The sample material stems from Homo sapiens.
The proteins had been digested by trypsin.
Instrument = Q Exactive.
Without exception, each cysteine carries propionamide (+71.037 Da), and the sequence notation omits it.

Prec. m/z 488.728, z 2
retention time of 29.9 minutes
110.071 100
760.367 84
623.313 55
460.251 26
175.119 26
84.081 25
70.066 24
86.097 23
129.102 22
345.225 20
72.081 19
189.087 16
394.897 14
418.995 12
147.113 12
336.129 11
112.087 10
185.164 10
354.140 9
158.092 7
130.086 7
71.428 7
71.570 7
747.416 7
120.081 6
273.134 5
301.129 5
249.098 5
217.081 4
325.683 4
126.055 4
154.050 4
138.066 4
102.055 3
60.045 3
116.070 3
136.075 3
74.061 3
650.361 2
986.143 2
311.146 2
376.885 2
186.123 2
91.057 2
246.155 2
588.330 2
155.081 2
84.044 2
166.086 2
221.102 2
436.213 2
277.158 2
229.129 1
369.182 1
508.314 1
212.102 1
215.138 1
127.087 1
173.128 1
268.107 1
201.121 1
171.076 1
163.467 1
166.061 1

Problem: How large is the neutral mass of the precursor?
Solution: By the relation M = (m/z − 1.00728) × 2, M is 975.441 Da.

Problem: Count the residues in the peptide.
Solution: The peptide is 8 residues long.

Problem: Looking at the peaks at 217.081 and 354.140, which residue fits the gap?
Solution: The distance between the peaks is 137.059, which fits the residue mass of histidine (H), 137.059.

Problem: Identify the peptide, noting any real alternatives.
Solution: SEHYDVAR, near certain, 99%

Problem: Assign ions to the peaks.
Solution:
a1 60.045
imm V 72.081
imm E-H2O 84.044
imm E 102.055
imm H 110.071
imm R-NH3 112.087
imm Y 136.075
y1-NH3 158.092
y1 175.119
a2 189.087
b2 217.081
y2-NH3 229.129
y2 246.155
internal HY-CO 273.134
internal HY 301.129
b3-H2O 336.129
y3 345.225
b3 354.140
y4 460.251
y5 623.313
y6 760.367

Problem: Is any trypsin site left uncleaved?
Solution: No missed sites.